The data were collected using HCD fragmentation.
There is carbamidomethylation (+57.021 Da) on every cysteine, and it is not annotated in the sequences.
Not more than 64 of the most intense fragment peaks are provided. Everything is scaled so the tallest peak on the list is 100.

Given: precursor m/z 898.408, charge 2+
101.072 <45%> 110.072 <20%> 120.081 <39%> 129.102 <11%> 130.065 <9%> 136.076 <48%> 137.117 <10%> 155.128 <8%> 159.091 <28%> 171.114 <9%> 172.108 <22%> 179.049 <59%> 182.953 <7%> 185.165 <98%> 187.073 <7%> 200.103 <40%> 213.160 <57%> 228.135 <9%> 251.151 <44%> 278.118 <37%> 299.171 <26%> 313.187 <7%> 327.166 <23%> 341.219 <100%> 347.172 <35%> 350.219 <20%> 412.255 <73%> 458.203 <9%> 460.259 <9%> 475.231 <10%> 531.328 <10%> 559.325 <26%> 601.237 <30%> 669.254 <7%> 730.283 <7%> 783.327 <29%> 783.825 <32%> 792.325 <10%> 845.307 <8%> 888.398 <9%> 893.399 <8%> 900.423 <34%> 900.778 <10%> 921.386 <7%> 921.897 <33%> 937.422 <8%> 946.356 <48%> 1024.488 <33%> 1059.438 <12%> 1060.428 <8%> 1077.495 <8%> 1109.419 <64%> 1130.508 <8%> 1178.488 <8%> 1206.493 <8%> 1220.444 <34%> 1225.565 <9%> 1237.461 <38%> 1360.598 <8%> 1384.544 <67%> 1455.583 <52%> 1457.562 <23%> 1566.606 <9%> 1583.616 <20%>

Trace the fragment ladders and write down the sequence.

The precursor ion (m/z 898.408, charge 2+) has a neutral mass of 1794.801 Da.

y ladder from the C-terminus, baseline water + proton = 19.018:
y1 179.049: +160.031 = C(+57.02)
y2 278.118: +99.069 = V
y 601.237: +323.119 = perhaps H + W (order unknown)
y 730.283: +129.046 = E
y 845.307: +115.024 = D
y 946.356: +101.049 = T
y 1109.419: +163.063 = Y
y 1237.461: +128.042 = Q
y 1384.544: +147.083 = F
y 1455.583: +71.039 = A
MH+ minus the last y ion: 340.23 = an open gap

The b ions, taken from the N-terminus, build up from a proton (1.007):
b2 213.160: +212.153 = perhaps L/I + V (order unknown)
b3 341.219: +128.059 = Q
b4 412.255: +71.036 = A
b5 559.325: +147.070 = F

The steps fix (212.153 Da)QAFQYTDE(323.119 Da)VC, where a mass stands for residues that they leave open.

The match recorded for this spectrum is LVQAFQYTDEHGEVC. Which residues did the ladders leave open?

212.153: LV, 212.152 by calculation
323.119: HGE, 323.123 by calculation
The peptide's calculated mass is 1794.788 Da.

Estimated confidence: 99%
Marked peaks:
y1: 179.05
y2: 278.12
y5: 601.24
y6: 730.28
y7: 845.31
y8: 946.36
y9: 1109.42
y10: 1237.46
y11: 1384.54
y12: 1455.58
y13++: 792.33
b2: 213.16
b3: 341.22
b4: 412.26
b5: 559.33
y10-NH3: 1220.44
y13-NH3: 1566.61
y13-H2O++: 783.33
a2: 185.17
a5: 531.33
int(QA-CO): 172.11
int(GE): 187.07
int(QA): 200.10
int(VQ): 228.14
int(VQA): 299.17
int(QAF): 347.17
int(QAFQ): 475.23
imm(Q): 101.07
imm(H): 110.07
imm(F): 120.08
imm(Y): 136.08
y13-H2O++ iso1: 783.83